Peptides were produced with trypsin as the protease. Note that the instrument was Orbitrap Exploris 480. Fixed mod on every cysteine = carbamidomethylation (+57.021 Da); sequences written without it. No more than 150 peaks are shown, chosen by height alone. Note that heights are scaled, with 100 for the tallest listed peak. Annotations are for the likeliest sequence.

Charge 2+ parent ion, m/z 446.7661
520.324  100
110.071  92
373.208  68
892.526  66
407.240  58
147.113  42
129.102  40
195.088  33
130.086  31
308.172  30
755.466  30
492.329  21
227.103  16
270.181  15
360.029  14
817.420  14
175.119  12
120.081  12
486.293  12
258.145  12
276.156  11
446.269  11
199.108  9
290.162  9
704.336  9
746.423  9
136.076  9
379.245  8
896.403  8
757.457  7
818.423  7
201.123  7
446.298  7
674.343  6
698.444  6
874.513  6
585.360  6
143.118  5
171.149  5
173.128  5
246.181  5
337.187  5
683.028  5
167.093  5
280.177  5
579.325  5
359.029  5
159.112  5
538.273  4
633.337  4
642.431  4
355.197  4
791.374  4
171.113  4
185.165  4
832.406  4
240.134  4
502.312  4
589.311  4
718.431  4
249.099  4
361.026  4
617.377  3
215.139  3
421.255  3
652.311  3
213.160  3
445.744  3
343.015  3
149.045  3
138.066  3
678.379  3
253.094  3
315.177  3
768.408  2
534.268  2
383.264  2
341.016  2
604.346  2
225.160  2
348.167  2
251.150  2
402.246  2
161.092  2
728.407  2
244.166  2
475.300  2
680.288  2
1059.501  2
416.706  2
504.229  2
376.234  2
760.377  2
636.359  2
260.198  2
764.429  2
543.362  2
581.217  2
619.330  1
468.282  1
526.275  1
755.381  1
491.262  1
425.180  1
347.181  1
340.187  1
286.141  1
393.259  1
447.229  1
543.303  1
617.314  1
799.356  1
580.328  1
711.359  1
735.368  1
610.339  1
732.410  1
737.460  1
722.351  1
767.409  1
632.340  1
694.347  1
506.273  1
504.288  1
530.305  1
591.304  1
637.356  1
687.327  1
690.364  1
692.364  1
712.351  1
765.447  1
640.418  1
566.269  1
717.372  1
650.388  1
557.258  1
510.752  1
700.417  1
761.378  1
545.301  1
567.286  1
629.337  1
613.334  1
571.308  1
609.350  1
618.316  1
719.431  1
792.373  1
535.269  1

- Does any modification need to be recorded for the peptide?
  The answer is no.

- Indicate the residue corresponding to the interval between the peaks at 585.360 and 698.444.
  A residue mass of 113.084, that of leucine or isoleucine (L/I), matches the observed gap of 113.084.

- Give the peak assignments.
  y1 +K = 147.113 | y2 +E = 276.156 | y3 +P = 373.208 | y4 +L = 486.293 | y5 +V = 585.360 | y6 +I = 698.444 | y7 +G = 755.466 | b2 +HG = 195.088 | b3 +I = 308.172 | b4 +V = 407.240 | b5 +L = 520.324 | b6 +P = 617.377 | b7 +E = 746.423 | y1-H2O = 129.102 | y1-NH3 = 130.086 | y2-H2O = 258.145 | y3-H2O = 355.197 | y4-H2O = 468.282 | y7-H2O = 737.460 | b3-H2O = 290.162 | b5-H2O = 502.312 | b7-H2O = 728.407 | a2 = 167.093 | a3 = 280.177 | a4 = 379.245 | a5 = 492.329 | precursor = 892.526 | int(GI-CO) = 143.118 | int(GI) = 171.113 | int(IV-CO) = 185.165 | int(PE-CO) = 199.108 | int(IV) = 213.160 | int(PE) = 227.103 | int(GIV) = 270.181 | int(LPE) = 340.187 | int(GIVL) = 383.264 | imm. H = 110.071

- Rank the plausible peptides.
  HGIVLPEK (prob. 99%)

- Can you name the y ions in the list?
  y1, y2, y3, y4, y5, y6 and y7.

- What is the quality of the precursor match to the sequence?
  theoretical_mz=446.7662; error=-0.2 ppm.

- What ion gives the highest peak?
  The signal at m/z 520.324 is annotated b5: the first 5 residues (HGIVL), charge 1+.